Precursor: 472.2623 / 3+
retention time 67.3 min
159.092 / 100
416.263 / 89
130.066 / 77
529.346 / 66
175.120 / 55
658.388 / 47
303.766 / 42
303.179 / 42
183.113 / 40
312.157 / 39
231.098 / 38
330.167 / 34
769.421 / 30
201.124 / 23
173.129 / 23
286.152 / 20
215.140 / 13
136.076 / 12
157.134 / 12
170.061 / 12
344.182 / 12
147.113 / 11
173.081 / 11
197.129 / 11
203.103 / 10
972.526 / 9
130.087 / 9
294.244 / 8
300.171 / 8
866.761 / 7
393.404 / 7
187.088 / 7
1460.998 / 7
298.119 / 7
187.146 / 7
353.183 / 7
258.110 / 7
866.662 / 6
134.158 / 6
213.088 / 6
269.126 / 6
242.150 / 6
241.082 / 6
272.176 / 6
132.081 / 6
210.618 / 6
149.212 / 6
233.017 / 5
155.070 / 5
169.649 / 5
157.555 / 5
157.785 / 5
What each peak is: y1 175.120, y2 303.179, y3 416.263, y4 529.346, y5 658.388, y7 972.526, b2 201.124, b3 330.167, y2-17 286.152, y6-17 769.421, b2-18 183.113, b3-18 312.157, a2 173.129, TE-28 internal 203.103, TE-18 internal 213.088, TE internal 231.098, LQ internal 242.150, QE internal 258.110, IW-28 internal 272.176, IW internal 300.171, TEI internal 344.182, immonium W 159.092
Peptide candidates:
1. VTEIWQELLQR (prob. 0.99)
Formula: C64H103N17O19
Share of listed intensity explained: 68%
From protein: Superoxide dismutase [Cu-Zn] (SOD3, A0A9L0SUY6)
Order taken from the database: V1-T2, W5-Q6

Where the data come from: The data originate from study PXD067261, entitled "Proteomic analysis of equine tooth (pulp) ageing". Taxon: Equus caballus. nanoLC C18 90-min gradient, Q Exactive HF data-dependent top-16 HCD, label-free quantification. Protease: trypsin. Data were collected on Q Exactive HF.